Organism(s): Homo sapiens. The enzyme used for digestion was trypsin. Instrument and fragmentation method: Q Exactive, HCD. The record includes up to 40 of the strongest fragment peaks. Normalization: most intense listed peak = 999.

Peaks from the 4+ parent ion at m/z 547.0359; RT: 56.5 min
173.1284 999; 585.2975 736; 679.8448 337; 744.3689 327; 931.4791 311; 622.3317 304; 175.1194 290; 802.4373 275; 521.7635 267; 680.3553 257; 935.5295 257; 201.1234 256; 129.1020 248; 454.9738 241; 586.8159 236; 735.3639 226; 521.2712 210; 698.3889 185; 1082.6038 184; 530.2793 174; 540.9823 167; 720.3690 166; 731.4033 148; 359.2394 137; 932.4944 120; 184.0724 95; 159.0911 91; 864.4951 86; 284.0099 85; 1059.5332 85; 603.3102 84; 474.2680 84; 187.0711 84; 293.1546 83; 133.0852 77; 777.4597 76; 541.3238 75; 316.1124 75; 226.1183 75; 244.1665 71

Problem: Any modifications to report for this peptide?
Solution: Yes. Mods: deamidation on Q12.

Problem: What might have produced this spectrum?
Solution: NKLNDLEDALQQ[+0.9840]AKEDLAR
Assignment confidence: probable, 90%
Also possible: NKLNDLEDALQ[+0.9840]QAKEDLAR (outside chance, 10%)

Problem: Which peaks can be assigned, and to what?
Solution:
175.1194  y(1)
187.0711  internal DA
226.1183  b(2)-NH3
293.1546  b(5)++
316.1124  internal EDA
359.2394  y(3)
474.2680  y(4)
521.2712  y(9)-H2O++
521.7635  y(9)-NH3++
530.2793  y(9)++
585.2975  b(5)
586.8159  y(10)++
603.3102  y(5)
622.3317  y(11)++
679.8448  y(12)++
698.3889  b(6)
731.4033  y(6)
735.3639  y(13)-H2O++
744.3689  y(13)++
802.4373  y(7)
931.4791  y(8)
1059.5332  y(9)